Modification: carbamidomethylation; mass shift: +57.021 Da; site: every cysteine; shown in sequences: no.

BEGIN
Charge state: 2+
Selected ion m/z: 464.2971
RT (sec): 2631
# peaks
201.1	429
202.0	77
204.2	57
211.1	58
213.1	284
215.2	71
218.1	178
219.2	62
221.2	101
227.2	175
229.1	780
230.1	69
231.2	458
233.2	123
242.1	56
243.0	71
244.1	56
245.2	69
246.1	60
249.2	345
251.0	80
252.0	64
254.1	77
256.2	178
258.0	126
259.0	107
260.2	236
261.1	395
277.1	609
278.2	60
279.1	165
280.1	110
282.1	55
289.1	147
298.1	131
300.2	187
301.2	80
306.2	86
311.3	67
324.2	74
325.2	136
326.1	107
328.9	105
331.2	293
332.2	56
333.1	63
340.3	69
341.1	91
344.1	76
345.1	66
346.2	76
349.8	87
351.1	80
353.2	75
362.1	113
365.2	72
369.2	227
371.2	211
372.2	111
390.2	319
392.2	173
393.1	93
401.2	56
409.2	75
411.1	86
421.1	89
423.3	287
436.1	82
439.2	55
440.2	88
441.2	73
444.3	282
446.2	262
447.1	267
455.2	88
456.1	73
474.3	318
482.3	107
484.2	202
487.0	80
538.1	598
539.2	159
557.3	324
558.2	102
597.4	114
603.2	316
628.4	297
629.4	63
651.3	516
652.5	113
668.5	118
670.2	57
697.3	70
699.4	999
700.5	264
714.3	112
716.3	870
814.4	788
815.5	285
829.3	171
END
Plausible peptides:
#1 LDAALLLAK	99%
Modifications: none; Molecular formula: C43H78N10O12; Precursor error: -0.5 ppm; Share of listed intensity explained: 34%; Bonds covered: 7 of 8; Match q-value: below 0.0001; From protein: DNA polymerase III subunit delta' (holB, P37540); Protein positions: 43-51; Species: Bacillus subtilis; Precursor neutral mass: 926.580 Da; Stretches of unproven order: A8-K9
Assignments:
  218.1 y2
  331.2 y3
  444.3 y4
  557.3 y5
  279.1 y5(2+)
  628.4 y6
  699.4 y7
  814.4 y8
  229.1 b2
  300.2 b3
  371.2 b4
  484.2 b5
  597.4 b6
  211.1 b2-H2O
  282.1 b3-H2O
  353.2 b4-H2O
  201.1 a2
  455.2 precursor-H2O(2+)
  558.2 y5 M+1
  629.4 y6 M+1
  700.5 y7 M+1
  815.5 y8 M+1

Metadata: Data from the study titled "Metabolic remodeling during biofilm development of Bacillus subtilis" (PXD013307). Taxonomy: Bacillus subtilis subsp. subtilis NCIB 3610 = ATCC 6051 = DSM 10. Recorded for this sample: strain: NCIB 3610; material: pellicle biofilm cells; time: 32 h. Cleaved with trypsin. The technique used to fragment the peptides was HCD. Fragment tolerance: 0.5 m/z.